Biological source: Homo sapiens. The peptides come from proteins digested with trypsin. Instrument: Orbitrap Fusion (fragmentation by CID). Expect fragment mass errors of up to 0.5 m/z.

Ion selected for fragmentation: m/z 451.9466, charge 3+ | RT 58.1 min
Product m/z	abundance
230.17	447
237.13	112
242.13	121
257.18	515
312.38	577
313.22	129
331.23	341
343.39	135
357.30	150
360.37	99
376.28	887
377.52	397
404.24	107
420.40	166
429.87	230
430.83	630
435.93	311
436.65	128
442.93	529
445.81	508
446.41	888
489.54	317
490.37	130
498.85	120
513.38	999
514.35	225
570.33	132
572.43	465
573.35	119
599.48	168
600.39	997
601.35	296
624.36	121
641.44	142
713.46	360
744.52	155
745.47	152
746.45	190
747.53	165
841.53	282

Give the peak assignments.
y2^2: 257.18
b5^2: 357.30
y1: 376.28
b2: 404.24
y2: 513.38
y2 M+1: 514.35
b4: 600.39
b4 M+1: 601.35
y3-NH3: 624.36
y3: 641.44
b5: 713.46
b6: 841.53

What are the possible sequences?
1) (+229.16)-SSPVLQHK(+229.16), very strong

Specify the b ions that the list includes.
b2, b4, b5 and b6.

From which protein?
Girdin (CCDC88A, Q3V6T2), residues 1652 to 1659.